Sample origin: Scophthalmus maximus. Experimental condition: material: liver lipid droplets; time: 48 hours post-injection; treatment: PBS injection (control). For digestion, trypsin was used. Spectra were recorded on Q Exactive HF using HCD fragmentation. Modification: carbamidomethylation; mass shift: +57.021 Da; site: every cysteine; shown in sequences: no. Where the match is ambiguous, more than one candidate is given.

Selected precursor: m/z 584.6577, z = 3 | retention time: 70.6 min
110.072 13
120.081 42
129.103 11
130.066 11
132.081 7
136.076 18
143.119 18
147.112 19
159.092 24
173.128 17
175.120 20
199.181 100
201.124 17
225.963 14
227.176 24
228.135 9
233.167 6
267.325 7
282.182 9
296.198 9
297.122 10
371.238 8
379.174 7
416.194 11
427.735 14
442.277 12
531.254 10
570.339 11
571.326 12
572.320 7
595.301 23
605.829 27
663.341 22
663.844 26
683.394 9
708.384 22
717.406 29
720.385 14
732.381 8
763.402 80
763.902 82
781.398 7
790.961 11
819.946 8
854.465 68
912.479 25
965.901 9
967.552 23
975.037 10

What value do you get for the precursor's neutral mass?
Taking the proton mass 1.00728 off the m/z and then multiplying by 3 gives 1750.951 Da.

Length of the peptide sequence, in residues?
15 amino acid residues.

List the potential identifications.
LISLDGWIHFQAPVR
Chance of being right: 99%

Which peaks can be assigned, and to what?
[(199.18, "a2"), (763.90, "y13^2+ isotope"), (763.40, "y13^2+"), (854.47, "y7"), (120.08, "imm. F"), (717.41, "y6"), (605.83, "y10^2+"), (663.84, "y11^2+ isotope"), (159.09, "imm. W"), (227.18, "b2"), (967.55, "y8"), (663.34, "y11^2+"), (175.12, "y1"), (201.12, "internal IS"), (173.13, "internal IS-28"), (427.74, "y7^2+"), (110.07, "imm. H"), (442.28, "y4"), (570.34, "y5"), (296.20, "b3-18"), (819.95, "y14^2+"), (371.24, "y3")]

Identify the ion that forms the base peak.
m/z 199.181 = a2; the first 2 residues (LI), charge 1+, minus CO.